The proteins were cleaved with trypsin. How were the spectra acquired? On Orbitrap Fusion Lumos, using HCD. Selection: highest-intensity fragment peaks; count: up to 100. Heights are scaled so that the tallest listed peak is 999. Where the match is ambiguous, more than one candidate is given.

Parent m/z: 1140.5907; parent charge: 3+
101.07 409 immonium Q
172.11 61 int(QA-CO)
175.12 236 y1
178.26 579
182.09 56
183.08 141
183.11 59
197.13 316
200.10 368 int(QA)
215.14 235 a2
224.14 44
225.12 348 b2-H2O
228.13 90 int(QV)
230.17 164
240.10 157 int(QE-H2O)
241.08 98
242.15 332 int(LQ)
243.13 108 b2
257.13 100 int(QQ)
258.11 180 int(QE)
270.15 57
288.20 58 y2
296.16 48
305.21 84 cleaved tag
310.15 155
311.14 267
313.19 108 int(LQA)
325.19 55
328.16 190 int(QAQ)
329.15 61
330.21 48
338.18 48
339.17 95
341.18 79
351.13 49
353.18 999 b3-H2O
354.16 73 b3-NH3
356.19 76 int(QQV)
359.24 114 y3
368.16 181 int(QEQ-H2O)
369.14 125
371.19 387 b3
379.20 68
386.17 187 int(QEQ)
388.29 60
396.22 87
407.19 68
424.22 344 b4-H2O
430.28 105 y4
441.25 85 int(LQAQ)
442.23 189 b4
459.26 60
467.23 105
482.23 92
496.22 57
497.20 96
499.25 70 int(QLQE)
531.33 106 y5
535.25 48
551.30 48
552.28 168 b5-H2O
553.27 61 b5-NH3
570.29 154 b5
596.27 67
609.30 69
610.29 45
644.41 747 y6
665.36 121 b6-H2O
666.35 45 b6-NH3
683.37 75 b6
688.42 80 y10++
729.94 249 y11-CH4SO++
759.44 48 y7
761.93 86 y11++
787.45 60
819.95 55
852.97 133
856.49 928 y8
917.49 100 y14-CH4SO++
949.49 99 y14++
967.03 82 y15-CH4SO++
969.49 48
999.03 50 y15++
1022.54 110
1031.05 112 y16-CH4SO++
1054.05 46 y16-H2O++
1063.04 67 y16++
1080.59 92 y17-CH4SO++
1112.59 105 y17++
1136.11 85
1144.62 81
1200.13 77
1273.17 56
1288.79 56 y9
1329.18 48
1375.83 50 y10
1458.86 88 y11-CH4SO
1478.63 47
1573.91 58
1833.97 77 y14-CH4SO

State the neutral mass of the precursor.
First m/z − 1.00728, then × 3: 3418.750 Da.

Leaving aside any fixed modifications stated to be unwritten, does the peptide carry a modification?
Yes (oxidation on M17 and a TMTpro tag on K19).

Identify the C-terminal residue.
Arginine, i.e. R.

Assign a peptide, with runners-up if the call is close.
ELQAQLQEQQVQVEMDM[+15.9949]SK[+304.2071]PDLTAALR (85%); ELQAQLQEQQVQVEM[+15.9949]DMSK[+304.2071]PDLTAALR (10%)
The peaks do not settle the modification site.